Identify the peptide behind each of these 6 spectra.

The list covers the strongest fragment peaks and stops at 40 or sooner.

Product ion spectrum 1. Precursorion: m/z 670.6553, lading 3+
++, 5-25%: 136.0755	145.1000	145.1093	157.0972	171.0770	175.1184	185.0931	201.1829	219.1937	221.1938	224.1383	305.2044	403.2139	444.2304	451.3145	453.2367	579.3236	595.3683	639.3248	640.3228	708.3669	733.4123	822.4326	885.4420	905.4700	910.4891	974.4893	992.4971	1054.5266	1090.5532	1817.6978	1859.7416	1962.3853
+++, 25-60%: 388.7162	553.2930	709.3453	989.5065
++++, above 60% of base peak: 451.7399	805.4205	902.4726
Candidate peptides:
1. [iTRAQ8plex]-M[Oxidation]TSS[Phospho]ITSPPEQYLR (confidence 90%)
2. [iTRAQ8plex]-M[Oxidation]TS[Phospho]SITSPPEQYLR (confidence 10%)
The fragments leave the site open.
Theoretical neutral mass: 2008.9484 Da
Mass error: -2.1 ppm
Precursor neutral mass: 2008.944 Da
Residues whose order the peaks leave open: M1-T2, S4-I5, Q11-L13
Marked peaks for the leading candidate: {"Y immonium": 136.0755, "int SP-CO": 157.0972, "y1": 175.1184, "int SP": 185.0931, "y6++": 403.2139, "y7++": 451.7399, "b2": 553.2930, "y4": 579.3236, "b3": 640.3228, "y5": 708.3669, "b4-H3PO4": 709.3453, "y6": 805.4205, "b5-H3PO4": 822.4326, "y7-NH3": 885.4420, "y7": 902.4726, "y8": 989.5065, "y9": 1090.5532}

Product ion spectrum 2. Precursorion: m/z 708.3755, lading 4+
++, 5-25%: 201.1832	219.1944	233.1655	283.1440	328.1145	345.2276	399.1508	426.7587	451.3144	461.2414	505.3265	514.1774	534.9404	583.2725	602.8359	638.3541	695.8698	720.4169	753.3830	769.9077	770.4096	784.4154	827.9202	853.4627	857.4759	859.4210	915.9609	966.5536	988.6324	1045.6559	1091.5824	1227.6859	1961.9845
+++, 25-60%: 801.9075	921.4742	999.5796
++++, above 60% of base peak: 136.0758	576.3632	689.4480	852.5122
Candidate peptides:
1. [iTRAQ8plex]-TVALYFLDPDDALAVHGEM[Oxidation]K[iTRAQ8plex] isolated at M+1 (confidence 99%)
Theoretical neutral mass: 2828.4880 Da
Precursor neutral mass: 2829.473 Da (M+1 peak)
Residues whose order the peaks leave open: T1-V2, A14-V15, G17-M19
Marked peaks: {"Y immonium": 136.0758, "int DPD": 328.1145, "int PDDA": 399.1508, "y1": 451.3144, "y5++": 461.2414, "b2": 505.3265, "y12+++": 534.9404, "b3": 576.3632, "int PDDALA": 583.2725, "y8++": 602.8359, "y9++": 638.3541, "b4": 689.4480, "y10++": 695.8698, "y4-CH4SO": 720.4169, "y11++": 753.3830, "y12-CH4SO++": 769.9077, "y12-CH4SO++ 13C": 770.4096, "y4": 784.4154, "y12++": 801.9075, "b5": 852.5122, "y5-CH4SO": 857.4759, "y13++": 859.4210, "y14++": 915.9609, "y5": 921.4742, "b6": 999.5796, "y7": 1091.5824, "b8": 1227.6859}

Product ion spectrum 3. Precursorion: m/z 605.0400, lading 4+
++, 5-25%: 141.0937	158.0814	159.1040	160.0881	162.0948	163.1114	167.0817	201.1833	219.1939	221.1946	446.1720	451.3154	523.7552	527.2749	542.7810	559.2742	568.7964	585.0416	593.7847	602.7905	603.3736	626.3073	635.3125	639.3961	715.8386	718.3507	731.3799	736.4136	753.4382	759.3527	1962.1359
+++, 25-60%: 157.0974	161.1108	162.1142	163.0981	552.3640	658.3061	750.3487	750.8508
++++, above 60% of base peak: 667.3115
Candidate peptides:
1. [iTRAQ8plex]-AM[Oxidation]AHPM[Oxidation]AASEPSM[Oxidation]NSTK[iTRAQ8plex] (confidence 85%)
2. [iTRAQ8plex]-AM[Oxidation]AHP[Oxidation]MAASEPSM[Oxidation]NSTK[iTRAQ8plex] (confidence 15%)
The fragments leave the site open.
Theoretical neutral mass: 2416.1646 Da
Mass error: -13.9 ppm
Precursor neutral mass: 2416.131 Da
Residues whose order the peaks leave open: A1-H4, P5-A7
Marked peaks for the leading candidate: {"int PSM[Oxidation]N": 446.1720, "y1": 451.3154, "b7++": 523.7552, "y7++": 542.7810, "y2": 552.3640, "b8++": 559.2742, "b9-H2O++": 593.7847, "b9++": 602.7905, "y3": 639.3961, "b10-H2O++": 658.3061, "b10++": 667.3115, "b11++": 715.8386, "b4": 731.3799, "y4-NH3": 736.4136, "b12-H2O++": 750.3487, "b12-H2O++ 13C": 750.8508, "y4": 753.4382, "b12++": 759.3527}

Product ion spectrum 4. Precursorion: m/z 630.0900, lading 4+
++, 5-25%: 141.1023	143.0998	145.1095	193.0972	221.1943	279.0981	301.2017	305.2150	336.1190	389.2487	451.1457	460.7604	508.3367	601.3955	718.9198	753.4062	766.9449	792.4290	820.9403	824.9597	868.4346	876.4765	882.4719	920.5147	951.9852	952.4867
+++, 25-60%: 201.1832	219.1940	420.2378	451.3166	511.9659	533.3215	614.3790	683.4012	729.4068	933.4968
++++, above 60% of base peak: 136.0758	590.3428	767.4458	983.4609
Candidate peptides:
1. [iTRAQ8plex]-DIGYDDPAK[iTRAQ8plex]GFDYK[iTRAQ8plex] isolated at M+1 (confidence 99%)
Theoretical neutral mass: 2515.3363 Da
Precursor neutral mass: 2516.331 Da (M+1 peak)
Residues whose order the peaks leave open: none
Marked peaks: {"Y immonium": 136.0758, "int YD": 279.0981, "cleaved tag": 305.2150, "int GYD": 336.1190, "b1": 420.2378, "int GYDD": 451.1457, "y1": 451.3166, "y8+++": 511.9659, "b2": 533.3215, "b3": 590.3428, "int PAK[iTRAQ8plex]": 601.3955, "y2": 614.3790, "y6++": 683.4012, "y7++": 718.9198, "y3": 729.4068, "b4": 753.4062, "y8++": 767.4458, "b9++": 792.4290, "b10++": 820.9403, "y9++": 824.9597, "b5": 868.4346, "y4": 876.4765, "y10++": 882.4719, "int PAK[iTRAQ8plex]GFD": 920.5147, "y5": 933.4968, "b12++": 951.9852, "b12++ 13C": 952.4867, "b6": 983.4609}

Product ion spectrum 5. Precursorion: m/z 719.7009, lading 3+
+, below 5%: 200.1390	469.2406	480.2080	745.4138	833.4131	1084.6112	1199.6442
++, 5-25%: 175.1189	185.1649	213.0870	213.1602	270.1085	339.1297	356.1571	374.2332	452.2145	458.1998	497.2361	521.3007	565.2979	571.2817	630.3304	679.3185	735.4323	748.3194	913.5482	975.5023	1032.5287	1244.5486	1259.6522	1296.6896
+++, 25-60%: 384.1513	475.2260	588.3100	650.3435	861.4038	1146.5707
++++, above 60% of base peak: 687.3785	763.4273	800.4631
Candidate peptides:
1. [iTRAQ8plex]-S[Phospho]FELPDGNIIVIGNER (confidence 99%)
Theoretical neutral mass: 2156.0822 Da
Mass error: -0.6 ppm
Precursor neutral mass: 2156.081 Da
Residues whose order the peaks leave open: S1-E3, G7-N8, G13-E15
Marked peaks: {"y1": 175.1189, "int IV-CO": 185.1649, "int PD": 213.0870, "int IV": 213.1602, "int PDG": 270.1085, "int PDGN": 384.1513, "y4-NH3": 458.1998, "y4": 475.2260, "int PDGNI": 497.2361, "b2-H3PO4": 521.3007, "y5-NH3": 571.2817, "y5": 588.3100, "b3-H3PO4": 650.3435, "y6": 687.3785, "b3": 748.3194, "b4-H3PO4": 763.4273, "y7": 800.4631, "a4": 833.4131, "b4": 861.4038, "y8": 913.5482, "b6-H3PO4": 975.5023, "b7-H3PO4": 1032.5287, "y10": 1084.6112, "b8-H3PO4": 1146.5707, "y11": 1199.6442, "b8": 1244.5486, "b9-H3PO4": 1259.6522, "y12": 1296.6896}

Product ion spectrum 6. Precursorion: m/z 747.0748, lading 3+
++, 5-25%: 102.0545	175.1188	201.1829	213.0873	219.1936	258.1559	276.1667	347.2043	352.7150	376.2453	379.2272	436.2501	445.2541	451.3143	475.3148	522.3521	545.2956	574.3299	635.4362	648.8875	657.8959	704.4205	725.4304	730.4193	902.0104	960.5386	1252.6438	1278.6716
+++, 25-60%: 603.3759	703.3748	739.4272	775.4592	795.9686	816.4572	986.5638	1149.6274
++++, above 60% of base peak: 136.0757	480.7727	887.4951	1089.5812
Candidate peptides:
1. [iTRAQ8plex]-AVGATANAEYVAIENLATR isolated at M+1 (confidence 99%)
Theoretical neutral mass: 2237.1959 Da
Precursor neutral mass: 2238.203 Da (M+1 peak)
Residues whose order the peaks leave open: G3-A4, N7-A8, N15-L16
Marked peaks: {"E immonium": 102.0545, "Y immonium": 136.0757, "y1": 175.1188, "y2-H2O": 258.1559, "y2": 276.1667, "y3": 347.2043, "b1": 376.2453, "b2": 475.3148, "y5": 574.3299, "b4": 603.3759, "y6": 703.3748, "b5": 704.4205, "b6": 775.4592, "y7": 816.4572, "y8": 887.4951, "b8": 960.5386, "y9": 986.5638, "b9": 1089.5812, "y10": 1149.6274, "b10": 1252.6438, "y11": 1278.6716}

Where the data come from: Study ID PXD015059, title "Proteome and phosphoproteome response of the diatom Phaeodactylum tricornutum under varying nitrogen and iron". Species of origin: Phaeodactylum tricornutum. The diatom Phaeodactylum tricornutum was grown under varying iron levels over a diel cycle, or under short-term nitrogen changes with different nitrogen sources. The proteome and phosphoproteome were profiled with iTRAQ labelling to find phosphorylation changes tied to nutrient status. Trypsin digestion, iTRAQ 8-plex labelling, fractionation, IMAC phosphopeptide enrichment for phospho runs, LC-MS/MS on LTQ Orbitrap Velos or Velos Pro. The measurements were made on LTQ Orbitrap Velos.